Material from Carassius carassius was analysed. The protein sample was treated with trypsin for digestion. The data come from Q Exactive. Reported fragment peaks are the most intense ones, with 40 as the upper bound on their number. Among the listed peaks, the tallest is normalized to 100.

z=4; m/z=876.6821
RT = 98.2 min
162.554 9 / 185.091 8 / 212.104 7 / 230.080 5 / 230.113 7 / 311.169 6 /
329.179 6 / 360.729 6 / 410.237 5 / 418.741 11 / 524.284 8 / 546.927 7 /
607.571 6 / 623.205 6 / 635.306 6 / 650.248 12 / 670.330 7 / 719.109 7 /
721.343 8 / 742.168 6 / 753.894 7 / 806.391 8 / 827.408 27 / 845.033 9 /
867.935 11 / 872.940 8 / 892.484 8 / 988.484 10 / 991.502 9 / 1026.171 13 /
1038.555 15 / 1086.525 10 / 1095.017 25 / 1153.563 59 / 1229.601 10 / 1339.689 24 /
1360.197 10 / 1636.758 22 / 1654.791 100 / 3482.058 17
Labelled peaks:
y9+ 1038.555
y10+ +D 1153.563
y12+ +SV 1339.689
y12++ 670.330
y20++ 1095.017
y23++ +GLV 1229.601
y29+++ 1026.171
b2+ +QT 230.113
b3+ +V 329.179
y20-NH3++ 1086.525
b2-H2O+ 212.104
b3-H2O+ 311.169
b4-H2O+ 410.237
b5-H2O+ 524.284
What it could be:
* QTVVNSC[Carbamidomethyl]GTVGLVHAVANNQDSVDFDSDSVLKK: 90%
Modifications: carbamidomethylation on C7 | Molecular formula: C147H239N43O54S | Monoisotopic mass: 3502.6998 Da | Matched intensity: 37% | Backbone bonds with an ion: 8 of 32 | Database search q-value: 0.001 | From protein: Ubiquitin carboxyl-terminal hydrolase (LOC113107027, A0A6P6PV05) | Observed mass: 3502.699 Da